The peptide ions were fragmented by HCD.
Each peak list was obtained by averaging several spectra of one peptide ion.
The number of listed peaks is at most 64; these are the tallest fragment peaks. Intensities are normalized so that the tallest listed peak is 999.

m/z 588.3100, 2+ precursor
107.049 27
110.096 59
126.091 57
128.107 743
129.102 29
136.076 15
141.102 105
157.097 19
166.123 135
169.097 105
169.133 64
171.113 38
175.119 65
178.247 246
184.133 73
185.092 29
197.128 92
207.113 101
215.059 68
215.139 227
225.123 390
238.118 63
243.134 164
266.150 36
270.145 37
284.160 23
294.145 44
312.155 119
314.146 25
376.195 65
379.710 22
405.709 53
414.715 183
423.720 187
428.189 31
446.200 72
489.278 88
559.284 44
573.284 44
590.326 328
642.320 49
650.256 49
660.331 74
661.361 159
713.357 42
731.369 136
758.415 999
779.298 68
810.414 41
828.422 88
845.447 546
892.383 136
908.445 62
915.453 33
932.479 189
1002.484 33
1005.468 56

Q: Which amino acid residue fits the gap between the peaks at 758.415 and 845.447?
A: Taking the difference yields 87.032, in agreement with serine (S), residue mass 87.032.

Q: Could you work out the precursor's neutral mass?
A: 1174.605 Da, i.e. (m/z − 1.00728) × 2.

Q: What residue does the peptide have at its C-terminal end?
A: R, that is, arginine.

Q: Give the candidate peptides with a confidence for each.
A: SRSSPATADKR
Reliability: 99%

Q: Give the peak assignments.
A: y1 175.12; int. PAT 270.15; b3-NH3 314.15; y7^2+ 379.71; y8-NH3^2+ 414.72; y4 489.28; y5 590.33; y6 661.36; y7 758.42; y8-NH3 828.42; y8 845.45; y9-NH3 915.45; y9 932.48

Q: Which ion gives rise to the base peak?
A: m/z 758.415, ion y7, the last 7 residues (PATADKR), charge 1+.

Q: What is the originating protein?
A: Protein Shroom3 (SHROOM3, Q8TF72), residues 1240 to 1250.

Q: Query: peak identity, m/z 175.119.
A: m/z 175.119 = y1; the last residue (R), charge 1+.

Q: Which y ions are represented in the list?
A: y1, y4, y5, y6, y7, y8 and y9.